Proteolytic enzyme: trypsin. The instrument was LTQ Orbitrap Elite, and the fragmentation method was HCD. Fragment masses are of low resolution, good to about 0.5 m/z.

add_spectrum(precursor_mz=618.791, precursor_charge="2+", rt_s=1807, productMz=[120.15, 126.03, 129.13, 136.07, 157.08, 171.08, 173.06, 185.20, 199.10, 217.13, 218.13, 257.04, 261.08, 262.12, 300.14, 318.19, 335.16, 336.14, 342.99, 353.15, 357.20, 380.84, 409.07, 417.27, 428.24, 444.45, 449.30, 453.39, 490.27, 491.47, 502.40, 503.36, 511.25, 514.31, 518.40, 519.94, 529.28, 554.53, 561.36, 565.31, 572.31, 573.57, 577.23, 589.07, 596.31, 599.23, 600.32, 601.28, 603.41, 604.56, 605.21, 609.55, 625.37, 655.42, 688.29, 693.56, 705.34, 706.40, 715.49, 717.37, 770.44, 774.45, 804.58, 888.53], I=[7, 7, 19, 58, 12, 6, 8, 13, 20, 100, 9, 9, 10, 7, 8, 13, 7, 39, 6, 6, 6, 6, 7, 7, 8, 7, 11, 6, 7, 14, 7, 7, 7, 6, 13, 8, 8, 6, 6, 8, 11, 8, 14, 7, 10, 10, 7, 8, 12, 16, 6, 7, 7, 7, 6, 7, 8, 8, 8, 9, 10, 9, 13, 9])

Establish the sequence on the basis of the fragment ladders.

Precursor neutral mass is 1235.567 Da (m/z 618.791, charge state 2+).

y series, read from the C-terminus, starting from water plus a proton (19.018):
y1 120.15: +101.13 = T
y2 217.13: +96.98 = P
y3 318.19: +101.06 = T
Intact peptide (MH+) less the final y ion: 918.38 = an unassigned stretch

In the b series, reading runs from the N-terminus and begins at a proton (1.007):
b2 173.06: +172.05 = possibly A + T, or D + G
b3 336.14: +163.08 = Y
b4 449.30: +113.16 = L/I
b5 577.23: +127.93 = K/Q
b6 705.34: +128.11 = K/Q

From b 705.34, y 318.19 and the neutral mass: 214.05 = possibly D + V, or L/I + T

So far the sequence reads [gap 172.05]YL(K/Q)(K/Q)[gap 214.05]TPT, with masses in place of the unread parts. Mass does not tell L from I, so L stands for either.

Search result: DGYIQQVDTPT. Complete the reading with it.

172.05: DG, 172.048 by calculation
214.05: VD, 214.095 by calculation
Whole peptide: calculated 1235.567 Da, measured 1235.567.

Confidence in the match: 0.99
Peak identities:
y1 120.15
y2 217.13
y3 318.19
b2 173.06
b3 336.14
b4 449.30
b5 577.23
b6 705.34
y2-18 199.10
y3-18 300.14
y5-18 514.31
y7-18 770.44
b6-17 688.29
Imm-Y 136.07